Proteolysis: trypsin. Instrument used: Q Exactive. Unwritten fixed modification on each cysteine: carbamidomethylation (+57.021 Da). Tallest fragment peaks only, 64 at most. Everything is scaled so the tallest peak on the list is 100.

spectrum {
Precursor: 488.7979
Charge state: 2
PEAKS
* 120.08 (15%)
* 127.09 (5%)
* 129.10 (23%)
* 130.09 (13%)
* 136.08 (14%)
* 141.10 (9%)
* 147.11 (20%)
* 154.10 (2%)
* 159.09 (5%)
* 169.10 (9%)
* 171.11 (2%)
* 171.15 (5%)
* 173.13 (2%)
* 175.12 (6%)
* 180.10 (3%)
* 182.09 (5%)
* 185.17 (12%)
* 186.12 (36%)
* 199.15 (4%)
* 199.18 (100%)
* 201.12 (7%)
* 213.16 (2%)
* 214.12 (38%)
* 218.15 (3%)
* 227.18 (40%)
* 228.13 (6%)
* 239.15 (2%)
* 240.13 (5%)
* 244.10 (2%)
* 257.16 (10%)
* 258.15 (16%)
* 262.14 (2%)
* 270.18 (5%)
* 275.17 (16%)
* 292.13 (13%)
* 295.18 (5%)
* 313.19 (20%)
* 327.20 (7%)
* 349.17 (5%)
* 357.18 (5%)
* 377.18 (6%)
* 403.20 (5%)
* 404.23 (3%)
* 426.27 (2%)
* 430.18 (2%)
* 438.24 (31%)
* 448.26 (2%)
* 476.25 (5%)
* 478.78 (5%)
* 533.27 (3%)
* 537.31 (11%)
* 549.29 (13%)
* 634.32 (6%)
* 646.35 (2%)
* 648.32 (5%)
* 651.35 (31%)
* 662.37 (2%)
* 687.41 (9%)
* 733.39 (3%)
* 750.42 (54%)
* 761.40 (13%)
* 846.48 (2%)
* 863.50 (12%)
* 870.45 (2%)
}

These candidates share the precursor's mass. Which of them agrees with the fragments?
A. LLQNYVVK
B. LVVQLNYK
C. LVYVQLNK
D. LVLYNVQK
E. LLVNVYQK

E (LLVNVYQK). For the b and y ions, the match counts are 4 for A, 4 for B, 3 for C, 5 for D and 8 for E.

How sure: 99%
Identified fragments: a2 = 199.18 | y6 = 750.42 | b2 = 227.18 | internal VN = 214.12 | internal VN-CO = 186.12 | y5 = 651.35 | y3 = 438.24 | y1-H2O = 129.10 | internal VNV = 313.19 | y1 = 147.11 | y2-NH3 = 258.15 | y2 = 275.17 | immonium Y = 136.08 | y1-NH3 = 130.09 | internal YQ = 292.13 | internal LV-CO = 185.17 | y7 = 863.50 | y4 = 537.31 | y2-H2O = 257.16 | internal LVN = 327.20 | internal NVY = 377.18 | y5-NH3 = 634.32 | internal VNVY = 476.25 | y6-NH3 = 733.39 | y7-NH3 = 846.48 | internal LV = 213.16 | internal LVNV = 426.27